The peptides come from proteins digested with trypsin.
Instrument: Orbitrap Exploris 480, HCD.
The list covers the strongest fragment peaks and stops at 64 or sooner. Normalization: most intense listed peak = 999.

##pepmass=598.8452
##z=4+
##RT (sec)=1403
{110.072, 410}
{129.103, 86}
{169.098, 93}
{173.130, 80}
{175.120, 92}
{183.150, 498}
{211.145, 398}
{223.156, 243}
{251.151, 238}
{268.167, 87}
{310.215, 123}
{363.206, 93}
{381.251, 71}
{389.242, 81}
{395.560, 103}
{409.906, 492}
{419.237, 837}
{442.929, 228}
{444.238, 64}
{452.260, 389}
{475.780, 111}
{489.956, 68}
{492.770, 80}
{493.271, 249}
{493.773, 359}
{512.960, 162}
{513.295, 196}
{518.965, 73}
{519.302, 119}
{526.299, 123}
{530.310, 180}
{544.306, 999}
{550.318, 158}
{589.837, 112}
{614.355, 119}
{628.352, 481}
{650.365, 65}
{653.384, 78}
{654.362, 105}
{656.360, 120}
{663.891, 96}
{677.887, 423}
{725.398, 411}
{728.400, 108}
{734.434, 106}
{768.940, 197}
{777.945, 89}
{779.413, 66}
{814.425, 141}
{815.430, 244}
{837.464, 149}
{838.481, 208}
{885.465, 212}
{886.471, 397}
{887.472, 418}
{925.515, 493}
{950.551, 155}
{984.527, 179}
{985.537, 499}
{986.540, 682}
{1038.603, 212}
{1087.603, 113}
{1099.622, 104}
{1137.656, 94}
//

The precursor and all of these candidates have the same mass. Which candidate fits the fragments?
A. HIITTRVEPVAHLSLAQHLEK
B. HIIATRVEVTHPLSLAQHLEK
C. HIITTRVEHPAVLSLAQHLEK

C, namely HIITTRVEHPAVLSLAQHLEK.

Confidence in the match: confident
Peaks accounted for: 110.072: immonium H, 129.103: y1-H2O, 169.098: int. PA, 223.156: a2, 251.151: b2, 268.167: int. PAV, 363.206: y6++, 381.251: int. PAVL, 389.242: y3, 395.560: b10+++, 419.237: b11+++, 452.260: b12+++, 475.780: b8++, 489.956: b13+++, 518.965: b14+++, 519.302: b14+++ M+1, 526.299: y4, 544.306: b9++, 628.352: b11++, 653.384: y12++, 654.362: y5, 677.887: b12++, 725.398: y6, 734.434: b13++, 768.940: b14-H2O++, 777.945: b14++, 838.481: y7, 925.515: y8, 950.551: b8, 1038.603: y9, 1087.603: b9, 1137.656: y10